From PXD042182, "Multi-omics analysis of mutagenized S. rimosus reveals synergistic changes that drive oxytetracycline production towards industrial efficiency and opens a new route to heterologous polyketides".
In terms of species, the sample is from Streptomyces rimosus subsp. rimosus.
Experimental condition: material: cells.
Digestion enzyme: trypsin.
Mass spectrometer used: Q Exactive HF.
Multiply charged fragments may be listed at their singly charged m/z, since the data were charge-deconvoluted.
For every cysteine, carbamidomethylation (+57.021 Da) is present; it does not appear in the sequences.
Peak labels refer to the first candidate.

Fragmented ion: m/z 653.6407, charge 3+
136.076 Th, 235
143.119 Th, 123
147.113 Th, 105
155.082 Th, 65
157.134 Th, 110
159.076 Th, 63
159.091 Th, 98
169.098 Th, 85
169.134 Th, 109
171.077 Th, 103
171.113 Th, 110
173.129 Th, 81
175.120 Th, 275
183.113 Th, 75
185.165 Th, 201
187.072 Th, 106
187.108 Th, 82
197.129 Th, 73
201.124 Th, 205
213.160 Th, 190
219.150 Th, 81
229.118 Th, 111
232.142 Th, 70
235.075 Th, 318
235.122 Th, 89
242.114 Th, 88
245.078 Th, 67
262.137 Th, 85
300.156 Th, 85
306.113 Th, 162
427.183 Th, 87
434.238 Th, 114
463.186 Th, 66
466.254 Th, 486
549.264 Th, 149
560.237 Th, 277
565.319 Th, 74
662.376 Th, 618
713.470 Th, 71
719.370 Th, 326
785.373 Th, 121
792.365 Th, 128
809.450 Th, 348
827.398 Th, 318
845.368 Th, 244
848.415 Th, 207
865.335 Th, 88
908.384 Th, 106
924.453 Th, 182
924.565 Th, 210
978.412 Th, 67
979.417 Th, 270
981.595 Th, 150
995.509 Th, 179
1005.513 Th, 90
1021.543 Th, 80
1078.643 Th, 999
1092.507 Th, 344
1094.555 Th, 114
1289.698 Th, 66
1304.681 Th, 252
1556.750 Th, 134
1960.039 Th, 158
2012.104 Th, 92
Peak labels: 175.120 = y1 +R, 232.142 = y2 +G, 466.254 = y4 +PH, 565.319 = y5 +V, 662.376 = y6 +P, 809.450 = y7 +F, 995.509 = y9 +AD, 1556.750 = y14, 827.398 = y15^2+ +P, 235.075 = b2 +M[+15.9949]S, 306.113 = b3 +A, 865.335 = b8, 171.077 = b2-CH4SO, 242.114 = b3-CH4SO, 463.186 = internal-PSYD, 560.237 = internal-PPSYD, 136.076 = imm(Y)
Peptide call: M[+15.9949]SAPPSYDVADFPVPHGR [0.99]
Modified residues: oxidation on M1
Calculated mass: 1957.8992 Da
Error: +0.5 ppm
Matched intensity: 35%
Cleavages seen: 11 of 17
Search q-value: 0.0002
Protein match: FeS cluster assembly protein SufD (sufD, A0ABY3Z9H1)
Organism: Streptomyces rimosus
Residues the ladder does not order: M1-S2, P5-D8, A10-D11, P15-H16